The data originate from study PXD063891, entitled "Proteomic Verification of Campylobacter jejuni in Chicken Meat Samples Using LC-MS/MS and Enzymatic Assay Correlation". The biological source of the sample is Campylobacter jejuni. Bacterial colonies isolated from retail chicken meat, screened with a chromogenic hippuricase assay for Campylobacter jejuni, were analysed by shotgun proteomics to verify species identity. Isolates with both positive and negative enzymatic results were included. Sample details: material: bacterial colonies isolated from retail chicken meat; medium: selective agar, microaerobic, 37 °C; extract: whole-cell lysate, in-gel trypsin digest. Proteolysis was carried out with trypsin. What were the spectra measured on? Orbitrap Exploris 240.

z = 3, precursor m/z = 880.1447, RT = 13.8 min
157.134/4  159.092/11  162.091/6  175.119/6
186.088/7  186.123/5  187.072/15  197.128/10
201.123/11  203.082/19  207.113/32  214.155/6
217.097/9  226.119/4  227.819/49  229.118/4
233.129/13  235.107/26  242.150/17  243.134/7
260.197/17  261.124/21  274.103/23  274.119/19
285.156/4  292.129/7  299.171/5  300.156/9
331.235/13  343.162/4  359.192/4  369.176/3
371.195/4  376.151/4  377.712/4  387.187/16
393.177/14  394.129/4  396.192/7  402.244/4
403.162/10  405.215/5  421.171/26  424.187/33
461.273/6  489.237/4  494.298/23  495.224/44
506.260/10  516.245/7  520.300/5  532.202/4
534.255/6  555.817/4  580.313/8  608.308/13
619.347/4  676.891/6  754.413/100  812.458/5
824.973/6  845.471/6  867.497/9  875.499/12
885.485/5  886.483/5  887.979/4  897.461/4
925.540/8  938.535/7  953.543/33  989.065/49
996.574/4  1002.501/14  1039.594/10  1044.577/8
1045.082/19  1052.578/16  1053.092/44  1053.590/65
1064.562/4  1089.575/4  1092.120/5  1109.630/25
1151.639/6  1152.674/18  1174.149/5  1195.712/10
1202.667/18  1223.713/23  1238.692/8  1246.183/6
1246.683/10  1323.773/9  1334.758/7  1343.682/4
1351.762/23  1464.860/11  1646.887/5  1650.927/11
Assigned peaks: 186.09: internal NA | 187.07: internal GE | 201.12: internal VT | 207.11: a2 | 214.16: internal LQ-CO | 217.10: b2-H2O | 229.12: internal DL | 233.13: internal PY-CO | 235.11: b2 | 242.15: internal LQ | 243.13: internal EL | 260.20: y2 | 261.12: internal PY | 274.10: internal SGE | 274.12: b3-H2O | 285.16: internal VNA | 292.13: b3 | 299.17: internal NAI | 300.16: internal GEL | 331.24: y3 | 371.20: internal ELQ | 377.71: y6²⁺ | 387.19: internal SGEL | 393.18: a4 | 403.16: b4-H2O | 421.17: b4 | 424.19: internal PYY | 494.30: y4 | 495.22: internal PYYA | 506.26: a5 | 516.25: b5-H2O | 534.26: b5 | 608.31: internal PYYAI | 754.41: y6 | 824.97: y14²⁺ | 867.50: y7 | 875.50: y15²⁺ | 938.54: y8 | 953.54: y17²⁺ | 989.07: y18²⁺ | 1044.58: y19-NH3²⁺ | 1045.08: y19-NH3²⁺ 13C | 1052.58: y9 | 1053.09: y19²⁺ | 1053.59: y19²⁺ 13C | 1064.56: b20-NH3²⁺ | 1109.63: y20²⁺ | 1151.64: y10 | 1174.15: y21²⁺ | 1202.67: y22²⁺ | 1246.18: y23²⁺ | 1246.68: y23²⁺ 13C
Assignment: FSGELQAGVTLRDLVNAIPYYAIK, confident
Modified residues: none | Formula: C122H192N30O35 | Calculated monoisotopic mass: 2637.4166 Da | Precursor error: -1.7 ppm | Cleavages seen: 17 of 23 | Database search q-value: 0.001 | Precursor neutral mass: 2637.412 Da | Residues whose order the peaks leave open: G8-V9, L11-L14, P19-Y20, I23-K24